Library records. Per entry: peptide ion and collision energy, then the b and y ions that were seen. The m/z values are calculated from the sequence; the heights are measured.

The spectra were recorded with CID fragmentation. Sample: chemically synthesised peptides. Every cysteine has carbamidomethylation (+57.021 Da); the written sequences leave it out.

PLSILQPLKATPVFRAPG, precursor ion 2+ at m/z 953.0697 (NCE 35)
{298.176, 40} [b3]
{400.230, 20} [y4]
{411.260, 100} [b4]
{458.256, 40} [y9^2]
{495.821, 100} [b9^2]
{522.303, 50} [y10^2]
{524.344, 120} [b5]
{531.340, 10} [b10^2]
{547.299, 90} [y5]
{581.863, 20} [b11^2]
{627.372, 80} [y12^2]
{630.390, 30} [b12^2]
{646.367, 70} [y6]
{652.403, 330} [b6]
{679.924, 40} [b13^2]
{691.401, 40} [y13^2]
{743.420, 539} [y7]
{747.943, 220} [y14^2]
{749.456, 40} [b7]
{753.458, 40} [b14^2]
{804.485, 180} [y15^2]
{831.509, 370} [b15^2]
{844.468, 390} [y8]
{848.001, 529} [y16^2]
{862.540, 100} [b8]
{867.027, 390} [b16^2]
{904.543, 120} [y17^2]
{915.505, 999} [y9]

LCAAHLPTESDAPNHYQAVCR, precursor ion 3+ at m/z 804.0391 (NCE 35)
{274.122, 11} [b2]
{335.150, 22} [y2]
{345.159, 22} [b3]
{416.196, 22} [b4]
{434.218, 22} [y3]
{467.222, 55} [y7^2]
{505.255, 55} [y4]
{524.243, 44} [y8^2]
{553.255, 100} [b5]
{572.769, 144} [y9^2]
{598.274, 33} [b11^2]
{608.288, 755} [y10^2]
{633.314, 89} [y5]
{666.339, 422} [b6]
{682.319, 11} [b13^2]
{709.318, 78} [y12^2]
{739.341, 477} [b14^2]
{763.392, 44} [b7]
{773.839, 67} [y13^2]
{796.377, 122} [y6]
{824.363, 22} [y14^2]
{864.440, 122} [b8]
{872.889, 999} [y15^2]
{889.402, 67} [b16^2]
{929.431, 366} [y16^2]
{933.436, 67} [y7]
{953.431, 33} [b17^2]
{988.950, 55} [b18^2]
{993.482, 33} [b9]
{997.961, 311} [y17^2]
{1033.479, 133} [y18^2]
{1038.484, 67} [b19^2]
{1047.479, 33} [y8]
{1068.998, 200} [y19^2]
{1118.499, 22} [b20^2]
{1144.532, 122} [y9]
{1195.541, 344} [b11]
{1215.569, 78} [y10]
{1266.578, 100} [b12]
{1477.674, 11} [b14]
{1744.771, 11} [y15]

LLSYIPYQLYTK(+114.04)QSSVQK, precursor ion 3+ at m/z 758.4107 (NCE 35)
{227.175, 60} [b2]
{314.207, 30} [b3]
{459.754, 110} [y7^2]
{461.272, 30} [y4]
{477.271, 60} [b4]
{510.278, 20} [y8^2]
{548.304, 30} [y5]
{590.355, 90} [b5]
{591.809, 40} [y9^2]
{648.351, 20} [y10^2]
{676.362, 30} [y6]
{687.408, 20} [b6]
{712.381, 10} [y11^2]
{793.912, 20} [y12^2]
{842.439, 619} [y13^2]
{898.981, 200} [y14^2]
{906.980, 10} [b14^2]
{918.500, 10} [y7]
{980.512, 250} [y15^2]
{1019.548, 10} [y8]
{1024.028, 999} [y16^2]
{1064.060, 10} [b17^2]
{1080.570, 20} [y17^2]

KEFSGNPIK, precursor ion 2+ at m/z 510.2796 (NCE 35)
{147.113, 20} [y1]
{258.145, 50} [b2]
{260.197, 10} [y2]
{357.250, 120} [y3]
{380.685, 70} [b7^2]
{381.711, 20} [y7^2]
{405.213, 70} [b3]
{437.227, 10} [b8^2]
{446.232, 20} [y8^2]
{471.293, 30} [y4]
{492.245, 220} [b4]
{528.314, 100} [y5]
{615.346, 200} [y6]
{663.310, 310} [b6]
{760.362, 20} [b7]
{762.414, 819} [y7]
{873.446, 300} [b8]
{891.457, 999} [y8]